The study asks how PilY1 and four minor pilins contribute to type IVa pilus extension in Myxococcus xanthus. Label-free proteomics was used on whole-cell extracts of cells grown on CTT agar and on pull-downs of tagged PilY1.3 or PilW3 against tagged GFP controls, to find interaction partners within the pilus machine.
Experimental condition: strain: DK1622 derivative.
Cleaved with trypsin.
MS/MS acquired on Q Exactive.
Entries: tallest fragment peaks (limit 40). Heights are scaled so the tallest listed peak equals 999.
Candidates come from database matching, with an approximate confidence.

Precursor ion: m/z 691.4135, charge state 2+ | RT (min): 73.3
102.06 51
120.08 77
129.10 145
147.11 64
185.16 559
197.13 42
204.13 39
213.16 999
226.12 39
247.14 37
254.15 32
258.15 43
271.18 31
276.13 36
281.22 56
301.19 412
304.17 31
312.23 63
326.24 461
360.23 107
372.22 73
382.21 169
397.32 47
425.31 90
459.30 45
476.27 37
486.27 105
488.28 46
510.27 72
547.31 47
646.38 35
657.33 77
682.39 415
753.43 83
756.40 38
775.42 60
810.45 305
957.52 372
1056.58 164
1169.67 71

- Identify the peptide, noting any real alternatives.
  IVIVFGAPVGQPGK, confident

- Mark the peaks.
  120.08 -> imm F, 129.10 -> y1-H2O, 147.11 -> y1, 185.16 -> a2, 197.13 -> internal PV, 204.13 -> y2, 213.16 -> b2, 226.12 -> internal QP, 247.14 -> internal VF, 254.15 -> internal PVG, 301.19 -> y3, 304.17 -> internal VFG, 312.23 -> internal VIV, 326.24 -> b3, 360.23 -> internal IVF, 382.21 -> internal PVGQ, 397.32 -> a4, 425.31 -> b4, 459.30 -> internal VIVF, 486.27 -> y5, 682.39 -> y7, 753.43 -> y8, 810.45 -> y9, 957.52 -> y10, 1056.58 -> y11, 1169.67 -> y12
Likely co-fragmented peptide: MKDQAIVC[Carbamidomethyl]NIGHFDNEIEVASLEK (4+, m/z 690.84): 476.27 -> y4, 547.31 -> y5, 646.38 -> y6, 775.42 -> y7